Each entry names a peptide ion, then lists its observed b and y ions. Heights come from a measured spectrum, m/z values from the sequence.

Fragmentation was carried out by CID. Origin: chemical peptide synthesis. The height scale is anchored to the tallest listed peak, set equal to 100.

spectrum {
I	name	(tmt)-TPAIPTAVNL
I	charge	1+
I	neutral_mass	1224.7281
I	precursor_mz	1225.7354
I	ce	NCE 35
m/z (Th)	norm. int.	label
499.308	28	b3
612.392	100	b4
614.351	27	y6
709.445	2	b5
727.435	4	y7
810.492	9	b6
881.529	30	b7
895.525	38	y9
980.598	53	b8
1094.641	27	b9
}

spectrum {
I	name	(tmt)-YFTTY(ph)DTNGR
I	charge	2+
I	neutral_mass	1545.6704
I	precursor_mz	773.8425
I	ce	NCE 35
m/z (Th)	norm. int.	label
232.140	2	y2
346.183	6	y3
393.234	30	b1
403.147	10	y6^2+
447.231	100	y4
540.302	37	b2
562.258	5	y5
577.729	1	y9^2+
641.350	22	b3
742.397	61	b4
805.288	7	y6
906.335	15	y7
985.427	8	b5
1007.383	33	y8
1100.454	87	b6
1154.451	42	y9
1201.502	5	b7
1315.545	8	b8
1372.566	18	b9
}

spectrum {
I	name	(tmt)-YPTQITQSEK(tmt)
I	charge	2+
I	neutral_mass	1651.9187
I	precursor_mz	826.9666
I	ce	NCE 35
m/z (Th)	norm. int.	label
376.276	31	y1
393.234	36	b1
467.774	2	y6^2+
490.286	3	b2
505.318	7	y2
582.327	1	y8^2+
591.334	63	b3
592.350	31	y3
630.854	9	y9^2+
719.393	19	b4
720.409	17	y4
821.457	3	y5
832.477	5	b5
933.524	7	b6
934.541	18	y6
1061.583	9	b7
1062.599	52	y7
1148.615	2	b8
1163.647	5	y8
1260.700	100	y9
1277.657	15	b9
}

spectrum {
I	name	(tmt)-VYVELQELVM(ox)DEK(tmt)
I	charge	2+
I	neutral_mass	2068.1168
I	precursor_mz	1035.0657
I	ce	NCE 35
m/z (Th)	norm. int.	label
329.239	17	b1
376.276	33	y1
492.302	33	b2
505.318	100	y2
591.370	33	b3
620.345	33	y3
720.413	83	b4
767.381	33	y4
833.497	50	b5
866.449	33	y5
961.556	67	b6
979.533	33	y6
1090.598	67	b7
1108.576	33	y7
1203.682	67	b8
1236.634	17	y8
1302.751	67	b9
1349.718	33	y9
1478.761	33	y10
1564.813	33	b11
1740.893	17	y12
}

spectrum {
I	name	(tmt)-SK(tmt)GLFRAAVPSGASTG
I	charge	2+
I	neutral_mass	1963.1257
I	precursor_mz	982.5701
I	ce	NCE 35
m/z (Th)	norm. int.	label
317.202	3	b1
479.210	2	y6
487.257	1	y11^2+
560.791	6	y12^2+
576.262	56	y7
617.333	6	y13^2+
645.408	48	b8^2+
674.460	10	b2
675.331	15	y8
694.943	80	b9^2+
731.482	14	b3
743.469	17	b10^2+
746.368	15	y9
786.985	17	b11^2+
815.496	45	b12^2+
817.405	35	y10
824.473	88	y15^2+
844.566	16	b4
851.014	81	b13^2+
894.530	63	b14^2+
945.054	100	b15^2+
973.506	67	y11
991.634	9	b5
1120.575	10	y12
1147.735	9	b6
1218.772	3	b7
1233.659	7	y13
1289.809	21	b8
1290.680	29	y14
1388.878	90	b9
1647.938	8	y15
1701.021	2	b13
1788.053	2	b14
}

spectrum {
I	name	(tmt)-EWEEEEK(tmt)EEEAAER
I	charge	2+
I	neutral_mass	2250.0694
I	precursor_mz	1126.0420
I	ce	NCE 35
m/z (Th)	norm. int.	label
359.213	12	b1
375.199	3	y3
446.236	19	y4
545.292	7	b2
575.278	30	y5
595.814	4	y8^2+
660.336	4	y9^2+
674.335	26	b3
704.321	36	y6
709.864	2	b7^2+
724.857	12	y10^2+
774.385	6	b8^2+
789.378	27	y11^2+
803.377	36	b4
833.364	15	y7
838.906	9	b9^2+
853.900	3	y12^2+
903.428	17	b10^2+
932.420	33	b5
938.946	6	b11^2+
946.939	76	y13^2+
974.465	14	b12^2+
1038.986	47	b13^2+
1061.463	100	b6
1190.621	53	y8
1319.664	34	y9
1418.720	15	b7
1448.707	32	y10
1547.763	39	b8
1577.749	29	y11
1676.806	47	b9
1706.792	15	y12
1805.848	39	b10
1876.885	9	b11
1892.871	27	y13
1947.922	6	b12
}

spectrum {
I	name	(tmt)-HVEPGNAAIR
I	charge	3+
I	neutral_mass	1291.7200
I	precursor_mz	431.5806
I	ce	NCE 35
m/z (Th)	norm. int.	label
175.119	2	y1
233.652	1	b2^2+
288.203	1	y2
298.174	31	b3^2+
346.700	3	b4^2+
349.701	100	y7^2+
359.240	5	y3
367.229	8	b1
375.211	4	b5^2+
414.222	2	y8^2+
466.298	6	b2
467.751	5	b7^2+
544.320	4	y5
595.340	44	b3
601.342	4	y6
698.394	17	y7
}

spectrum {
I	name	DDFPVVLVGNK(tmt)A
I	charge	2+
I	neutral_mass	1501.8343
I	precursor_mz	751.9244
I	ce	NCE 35
m/z (Th)	norm. int.	label
447.313	8	y2
561.356	8	y3
563.363	17	y9^2+
574.251	10	b5
618.377	34	y4
636.898	7	y10^2+
673.319	11	b6
694.411	3	y11^2+
707.401	100	b11^2+
717.446	15	y5
786.403	9	b7
830.530	13	y6
885.472	21	b8
929.598	6	y7
942.493	5	b9
1028.667	2	y8
1056.536	4	b10
1125.719	1	y9
}

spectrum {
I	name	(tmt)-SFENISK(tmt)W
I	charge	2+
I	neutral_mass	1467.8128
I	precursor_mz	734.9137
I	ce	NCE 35
m/z (Th)	norm. int.	label
317.202	15	b1
438.761	2	y5^2+
464.271	12	b2
503.282	2	y6^2+
562.355	21	y2
576.816	30	y7^2+
593.313	48	b3
632.869	100	b7^2+
649.387	51	y3
707.356	45	b4
762.471	15	y4
820.440	35	b5
876.514	45	y5
907.472	15	b6
1005.557	20	y6
1152.625	26	y7
1264.730	1	b7
}

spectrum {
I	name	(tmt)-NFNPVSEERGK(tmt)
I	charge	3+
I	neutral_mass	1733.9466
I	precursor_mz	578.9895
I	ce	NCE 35
m/z (Th)	norm. int.	label
188.642	2	y1^2+
217.152	1	y2^2+
295.203	28	y3^2+
344.213	14	b1
359.724	100	y4^2+
376.276	23	y1
424.245	5	y5^2+
433.297	37	y2
467.761	7	y6^2+
491.282	12	b2
517.296	46	y7^2+
565.822	34	y8^2+
589.398	5	y3
605.324	54	b3
622.843	21	y9^2+
651.836	21	b9^2+
680.346	13	b10^2+
696.378	31	y10^2+
702.377	8	b4
718.441	5	y4
801.446	16	b5
847.484	1	y5
888.478	6	b6
934.516	3	y6
1017.520	24	b7
1130.637	3	y8
1146.563	8	b8
}